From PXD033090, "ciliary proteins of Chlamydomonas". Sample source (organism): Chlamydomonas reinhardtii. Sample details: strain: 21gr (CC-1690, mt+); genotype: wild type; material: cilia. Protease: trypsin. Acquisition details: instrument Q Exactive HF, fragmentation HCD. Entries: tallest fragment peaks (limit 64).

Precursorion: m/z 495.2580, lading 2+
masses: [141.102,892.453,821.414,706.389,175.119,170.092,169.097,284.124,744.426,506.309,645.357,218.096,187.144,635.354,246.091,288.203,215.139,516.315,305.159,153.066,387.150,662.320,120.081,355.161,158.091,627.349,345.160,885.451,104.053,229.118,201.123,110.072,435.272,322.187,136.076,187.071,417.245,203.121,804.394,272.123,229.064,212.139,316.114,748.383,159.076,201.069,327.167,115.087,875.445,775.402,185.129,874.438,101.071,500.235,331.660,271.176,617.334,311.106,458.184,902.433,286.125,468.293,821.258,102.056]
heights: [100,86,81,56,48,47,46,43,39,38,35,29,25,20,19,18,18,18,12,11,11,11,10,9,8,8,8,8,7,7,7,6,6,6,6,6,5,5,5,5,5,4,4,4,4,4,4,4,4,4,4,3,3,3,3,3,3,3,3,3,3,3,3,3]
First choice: PADAEALFR [almost certain]
Modified residues: none | Elemental formula: C44H68N12O14 | Calculated monoisotopic mass: 988.4978 Da | Cleavages seen: 8 of 8 | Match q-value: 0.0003 | Protein: AAA+ ATPase domain-containing protein (CHLRE_17g747247v5, A0A2K3CS49) | Position in protein: 1599-1607 | Taxon: Chlamydomonas reinhardtii | Order not shown by the fragments: none
Ions assigned: [(175.119, "y1+"), (322.187, "y2+"), (435.272, "y3+"), (506.309, "y4+"), (635.354, "y5+"), (706.389, "y6+"), (821.414, "y7+"), (892.453, "y8+"), (169.097, "b2+"), (284.124, "b3+"), (355.161, "b4+"), (158.091, "y1-NH3+"), (305.159, "y2-NH3+"), (804.394, "y7-NH3+"), (874.438, "y8-H2O+"), (141.102, "a2+"), (327.167, "a4+"), (159.076, "AD-CO internal"), (185.129, "AL internal"), (187.071, "AD internal"), (272.123, "AEA internal"), (316.114, "DAE internal"), (387.150, "ADAE internal"), (102.056, "E immonium"), (120.081, "F immonium"), (875.445, "y8-H2O+ M+1")]